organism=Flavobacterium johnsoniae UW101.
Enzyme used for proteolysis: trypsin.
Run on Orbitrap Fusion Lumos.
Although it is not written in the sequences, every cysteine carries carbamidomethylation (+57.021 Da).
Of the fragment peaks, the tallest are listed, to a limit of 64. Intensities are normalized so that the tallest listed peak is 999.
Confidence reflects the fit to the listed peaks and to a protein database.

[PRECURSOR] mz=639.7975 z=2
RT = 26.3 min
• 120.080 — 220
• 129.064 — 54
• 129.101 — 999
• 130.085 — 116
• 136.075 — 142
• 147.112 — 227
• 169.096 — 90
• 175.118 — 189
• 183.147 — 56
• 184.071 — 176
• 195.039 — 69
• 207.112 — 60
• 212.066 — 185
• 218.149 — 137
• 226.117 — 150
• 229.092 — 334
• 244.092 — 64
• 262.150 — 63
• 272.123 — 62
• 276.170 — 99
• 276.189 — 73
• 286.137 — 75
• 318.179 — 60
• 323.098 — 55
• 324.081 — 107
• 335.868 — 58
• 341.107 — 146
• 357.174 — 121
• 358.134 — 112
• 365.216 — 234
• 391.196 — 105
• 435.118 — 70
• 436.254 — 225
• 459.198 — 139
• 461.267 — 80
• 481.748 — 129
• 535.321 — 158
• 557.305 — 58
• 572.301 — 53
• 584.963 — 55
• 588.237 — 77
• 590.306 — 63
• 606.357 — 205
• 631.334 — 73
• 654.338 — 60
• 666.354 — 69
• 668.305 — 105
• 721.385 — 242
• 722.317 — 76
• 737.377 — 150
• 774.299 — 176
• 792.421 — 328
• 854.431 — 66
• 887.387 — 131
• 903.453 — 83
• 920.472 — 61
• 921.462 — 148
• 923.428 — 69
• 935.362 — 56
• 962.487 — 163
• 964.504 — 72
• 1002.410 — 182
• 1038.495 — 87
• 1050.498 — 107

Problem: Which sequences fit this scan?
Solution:
  NNEEAN[+0.9840]AVAFAK, confident

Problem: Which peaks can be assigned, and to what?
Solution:
- 120.080: imm(F)
- 129.101: y1-18
- 130.085: y1-17
- 147.112: y1
- 212.066: b2-17
- 218.149: y2
- 229.092: b2
- 286.137: int(N[+0.9840]AV)
- 318.179: int(VAF)
- 341.107: b3-17
- 357.174: int(AN[+0.9840]AV)
- 358.134: b3
- 365.216: y3
- 436.254: y4
- 535.321: y5
- 606.357: y6
- 721.385: y7
- 792.421: y8
- 903.453: y9-18
- 921.462: y9
- 1050.498: y10

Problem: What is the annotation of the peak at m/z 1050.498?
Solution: The ion observed at m/z 1050.498 is y10. It represents the last 10 residues (EEANAVAFAK), charge 1+.

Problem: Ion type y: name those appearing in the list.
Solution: y1, y2, y3, y4, y5, y6, y7, y8, y9 and y10.

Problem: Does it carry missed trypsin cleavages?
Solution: No site was missed.